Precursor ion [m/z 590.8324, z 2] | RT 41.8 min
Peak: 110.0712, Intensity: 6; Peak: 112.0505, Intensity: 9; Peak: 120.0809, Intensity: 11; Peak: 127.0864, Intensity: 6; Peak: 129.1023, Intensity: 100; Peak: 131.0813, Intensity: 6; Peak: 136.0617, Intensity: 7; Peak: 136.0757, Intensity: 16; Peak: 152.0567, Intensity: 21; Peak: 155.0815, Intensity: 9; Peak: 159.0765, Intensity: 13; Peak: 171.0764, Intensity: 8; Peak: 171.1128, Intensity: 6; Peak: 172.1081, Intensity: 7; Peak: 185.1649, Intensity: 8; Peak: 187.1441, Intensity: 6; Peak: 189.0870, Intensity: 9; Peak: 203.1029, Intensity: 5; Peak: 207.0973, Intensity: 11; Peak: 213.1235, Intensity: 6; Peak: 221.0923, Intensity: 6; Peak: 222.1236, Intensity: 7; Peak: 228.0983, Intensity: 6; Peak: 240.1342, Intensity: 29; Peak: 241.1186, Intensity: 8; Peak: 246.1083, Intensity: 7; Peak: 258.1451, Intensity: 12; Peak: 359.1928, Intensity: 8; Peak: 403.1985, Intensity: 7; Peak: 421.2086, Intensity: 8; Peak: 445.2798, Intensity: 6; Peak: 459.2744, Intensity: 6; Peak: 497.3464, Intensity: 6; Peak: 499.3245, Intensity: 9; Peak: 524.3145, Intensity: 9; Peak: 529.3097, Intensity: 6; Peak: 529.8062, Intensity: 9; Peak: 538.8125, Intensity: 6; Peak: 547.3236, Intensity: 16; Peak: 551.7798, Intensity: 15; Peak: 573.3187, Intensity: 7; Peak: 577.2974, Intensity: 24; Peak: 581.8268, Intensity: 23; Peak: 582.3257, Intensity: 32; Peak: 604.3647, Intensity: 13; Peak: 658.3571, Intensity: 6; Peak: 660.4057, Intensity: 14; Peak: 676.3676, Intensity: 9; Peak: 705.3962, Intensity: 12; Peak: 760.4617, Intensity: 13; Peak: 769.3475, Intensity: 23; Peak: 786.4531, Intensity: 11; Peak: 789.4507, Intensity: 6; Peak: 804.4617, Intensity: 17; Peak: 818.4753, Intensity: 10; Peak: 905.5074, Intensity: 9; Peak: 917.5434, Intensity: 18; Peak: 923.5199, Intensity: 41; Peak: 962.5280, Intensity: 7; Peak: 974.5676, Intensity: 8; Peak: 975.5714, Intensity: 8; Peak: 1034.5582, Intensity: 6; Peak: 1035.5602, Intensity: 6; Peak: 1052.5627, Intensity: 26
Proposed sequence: KEYGVKVLGTS
Assignment confidence: 99%
Modifications: none
Elemental formula: C53H89N13O17
Calculated monoisotopic mass: 1179.6499 Da
Share of listed intensity explained: 53%
Bond coverage: 8 of 10
Species: Homo sapiens
Precursor neutral mass: 1179.650 Da
Fragment matches: 131.0813 [internal-GT-28], 136.0757 [immonium Y], 159.0765 [internal-GT], 171.1128 [internal-LG], 189.0870 [y2-18], 207.0973 [y2], 221.0923 [internal-YG], 240.1342 [b2-18], 241.1186 [b2-17], 246.1083 [y3-18], 258.1451 [b2], 359.1928 [y4-18], 403.1985 [b3-18], 421.2086 [b3], 459.2744 [b8^2+], 529.3097 [b10-18^2+], 577.2974 [b5], 581.8268 [precursor-18^2+], 582.3257 [precursor-17^2+], 604.3647 [y6], 705.3962 [b6], 760.4617 [y8], 786.4531 [b7-18], 804.4617 [b7], 905.5074 [y9-18], 917.5434 [b8], 923.5199 [y9], 974.5676 [b9], 975.5714 [b9 13C], 1034.5582 [y10-18], 1035.5602 [y10-18 13C], 1052.5627 [y10]

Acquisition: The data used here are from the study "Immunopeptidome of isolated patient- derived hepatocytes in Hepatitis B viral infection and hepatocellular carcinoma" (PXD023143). Biological source: Homo sapiens. Recorded for this sample: extract: HLA-I bound peptides (immunoprecipitation). Enzyme field: none; sample not digested. The instrument was Orbitrap Fusion Lumos, and the fragmentation method was HCD.